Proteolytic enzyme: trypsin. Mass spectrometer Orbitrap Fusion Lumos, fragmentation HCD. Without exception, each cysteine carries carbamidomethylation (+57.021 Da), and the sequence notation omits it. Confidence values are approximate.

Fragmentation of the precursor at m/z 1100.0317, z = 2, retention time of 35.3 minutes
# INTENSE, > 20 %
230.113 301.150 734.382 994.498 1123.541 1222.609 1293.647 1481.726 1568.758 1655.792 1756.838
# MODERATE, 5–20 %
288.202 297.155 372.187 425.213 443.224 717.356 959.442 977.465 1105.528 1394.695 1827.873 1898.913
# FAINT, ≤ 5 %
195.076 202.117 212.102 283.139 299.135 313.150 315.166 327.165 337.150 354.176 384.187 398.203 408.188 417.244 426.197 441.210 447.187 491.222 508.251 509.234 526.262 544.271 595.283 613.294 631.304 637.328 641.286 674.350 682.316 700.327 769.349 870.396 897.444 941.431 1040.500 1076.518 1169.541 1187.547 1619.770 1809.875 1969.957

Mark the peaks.
y8 994.498 | y9 1123.541 | y6 734.382 | y10 1222.609 | y15 1655.792 | y16 1756.838 | y11 1293.647 | y14 1568.758 | y13 1481.726 | b2 230.113 | b3 301.150 | y12 1394.695 | y17 1827.873 | b4 372.187 | y9-H2O 1105.528 | y2 288.202 | b5 443.224 | y18 1898.913 | y6-NH3 717.356 | b11-H2O 959.442 | b5-H2O 425.213 | b4-H2O 354.176 | y19 1969.957 | b7-H2O 613.294 | b6-H2O 526.262 | b3-H2O 283.139 | b8-H2O 700.327 | y7 897.444 | int. AAAT 315.166 | y3 417.244 | y5 637.328 | b6 544.271 | int. PGYE 447.187 | b5-NH3 426.197 | b2-H2O 212.102 | y20-H2O++ 1040.500 | y17-H2O 1809.875 | a2 202.117 | b12 1076.518 | b7 631.304 | b13-H2O 1187.547

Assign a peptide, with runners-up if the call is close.
1. TQAAATSSSTAVEPYPGYELR (0.99)

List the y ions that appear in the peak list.
y2, y3, y5, y6, y7, y8, y9, y10, y11, y12, y13, y14, y15, y16, y17, y18 and y19.

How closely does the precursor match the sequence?
The expected m/z is 1100.0318, making the error -0.1 ppm.

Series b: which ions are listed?
b2, b3, b4, b5, b6, b7 and b12.

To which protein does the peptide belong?
NADH-ubiquinone oxidoreductase-like protein (CTHT_0046020, G0S9I6, Chaetomium thermophilum), residues 38 to 58.